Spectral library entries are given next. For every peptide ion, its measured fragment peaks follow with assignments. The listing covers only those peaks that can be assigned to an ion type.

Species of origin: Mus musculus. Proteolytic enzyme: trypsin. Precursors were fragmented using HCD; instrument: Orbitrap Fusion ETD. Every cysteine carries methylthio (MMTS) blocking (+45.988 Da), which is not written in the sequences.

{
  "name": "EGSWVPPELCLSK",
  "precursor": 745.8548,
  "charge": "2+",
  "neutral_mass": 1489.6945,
  "mzs": [129.102, 130.086, 147.112, 159.092, 256.092, 324.156, 437.242, 442.174, 466.735, 496.228, 541.242, 586.237, 609.312, 835.411, 914.455, 932.461, 1031.538],
  "intensities": [12, 5, 7, 20, 3, 4, 6, 15, 7, 6, 8, 4, 5, 11, 8, 100, 8],
  "annotation": ["y1-H2O+", "y1-NH3+", "y1+", "W immonium", "b3-H2O+", "internal PPE", "internal PPEL", "b4-H2O+", "y8++", "y4+", "b5-H2O+", "internal PPELC", "y5+", "y7+", "y8-H2O+", "y8+", "y9+"]
}
Confidence: almost certain

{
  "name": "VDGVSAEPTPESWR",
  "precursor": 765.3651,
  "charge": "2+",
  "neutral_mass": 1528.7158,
  "mzs": [159.076, 175.119, 187.108, 199.108, 215.103, 227.103, 244.130, 272.125, 288.120, 298.140, 314.135, 343.198, 359.157, 361.198, 371.194, 448.232, 501.269, 511.253, 529.262, 640.292, 657.303, 674.328, 775.373, 854.418, 855.408, 872.429, 983.460, 1001.472, 1072.509, 1141.532, 1159.542, 1315.631],
  "intensities": [3, 4, 3, 1, 7, 2, 4, 26, 3, 2, 1, 10, 2, 1, 2, 5, 1, 2, 1, 2, 3, 13, 2, 4, 5, 100, 4, 20, 18, 4, 54, 2],
  "annotation": ["internal SA", "y1+", "a2+", "internal PT", "b2+", "internal EP", "a3+", "b3+", "internal SAE", "internal AEP", "internal PES", "a4+", "internal DGVS", "y2+", "b4+", "y3+", "a6+", "b6-H2O+", "b6+", "b7-H2O+", "y5-NH3+", "y5+", "y6+", "y7-H2O+", "y7-NH3+", "y7+", "y8-H2O+", "y8+", "y9+", "y10-H2O+", "y10+", "y12+"]
}
Confidence: almost certain